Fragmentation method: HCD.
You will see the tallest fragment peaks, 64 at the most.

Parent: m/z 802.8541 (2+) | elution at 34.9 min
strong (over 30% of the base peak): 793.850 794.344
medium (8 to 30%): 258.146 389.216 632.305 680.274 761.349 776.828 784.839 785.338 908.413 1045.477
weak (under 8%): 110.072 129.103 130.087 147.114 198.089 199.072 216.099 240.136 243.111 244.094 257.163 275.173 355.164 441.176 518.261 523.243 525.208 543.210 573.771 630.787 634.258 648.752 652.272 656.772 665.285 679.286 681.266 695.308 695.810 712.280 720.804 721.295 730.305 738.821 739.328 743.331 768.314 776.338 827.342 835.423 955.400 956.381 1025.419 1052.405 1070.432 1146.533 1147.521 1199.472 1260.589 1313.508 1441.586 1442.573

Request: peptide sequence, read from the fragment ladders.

Precursor m/z = 802.8541, charge = 2+, neutral mass = 1603.694 Da.

y series from the C-terminal end, starting value H2O + H+ (19.018):
y1 147.114: +128.096 = K
y2 275.173: +128.059 = Q
y3 389.216: +114.043 = N
y4 518.261: +129.045 = E
y5 632.305: +114.044 = N
y6 761.349: +129.044 = E
y7 908.413: +147.064 = F
y8 1045.477: +137.064 = H
y9 1146.533: +101.056 = T
y10 1260.589: +114.056 = N
Last y ion to MH+: 344.11 = a gap (residues unknown)

Result: {344.11}NTHFENENQK, incomplete where a mass is shown.

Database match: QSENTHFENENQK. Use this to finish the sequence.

The gap of 344.11 is QSE, calculated 344.133.
The whole peptide comes to 1603.686 Da, against 1603.694 measured.

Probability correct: 99%
Annotation: H immonium = 110.072, y1-H2O = 129.103, y1-NH3 = 130.087, y1 = 147.114, b2-H2O = 198.089, b2-NH3 = 199.072, b2 = 216.099, int(NQ) = 243.111, int(EN) = 244.094, y2-H2O = 257.163, y2-NH3 = 258.146, y2 = 275.173, y3 = 389.216, b4-H2O = 441.176, y4 = 518.261, y8^2+ = 523.243, b5-NH3 = 543.210, y9^2+ = 573.771, y10^2+ = 630.787, y5 = 632.305, b11-H2O^2+ = 656.772, b6-H2O = 679.286, b6-NH3 = 680.274, y11^2+ = 695.308, y11^2+ iso1 = 695.810, b12-H2O^2+ = 720.804, b12-NH3^2+ = 721.295, y12-NH3^2+ = 730.305, y12^2+ = 738.821, y6-H2O = 743.331, y6 = 761.349, precursor-H2O^2+ = 793.850, precursor-NH3^2+ = 794.344, b7-NH3 = 827.342, y7 = 908.413, b8-H2O = 955.400, b8-NH3 = 956.381, y8 = 1045.477, b9-NH3 = 1070.432, y9 = 1146.533, b10-NH3 = 1199.472, y10 = 1260.589, b11-NH3 = 1313.508, b12-NH3 = 1441.586